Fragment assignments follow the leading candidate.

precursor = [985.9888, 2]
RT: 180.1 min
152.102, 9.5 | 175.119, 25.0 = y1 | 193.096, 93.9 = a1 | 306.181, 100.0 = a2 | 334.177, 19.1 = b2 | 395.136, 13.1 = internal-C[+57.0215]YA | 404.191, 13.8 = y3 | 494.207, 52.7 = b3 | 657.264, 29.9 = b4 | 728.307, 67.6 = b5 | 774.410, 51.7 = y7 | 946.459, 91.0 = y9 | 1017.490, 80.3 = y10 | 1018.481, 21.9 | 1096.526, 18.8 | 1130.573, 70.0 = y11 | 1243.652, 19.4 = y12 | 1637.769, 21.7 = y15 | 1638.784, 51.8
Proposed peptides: {"[+57.0215]-YIC[+57.0215]YALLAGDASVLNDR": "more likely than not"}
Precursor neutral mass: 1969.963 Da

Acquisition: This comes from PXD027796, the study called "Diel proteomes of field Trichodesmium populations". Recorded for this sample: organism: Trichodesmium; material: colonies of mixed morphology; setting: open ocean surface, subtropical Atlantic; extract: SDS protein extract, tryptic digest. Digest: trypsin. The measurements were made on Q Exactive HF.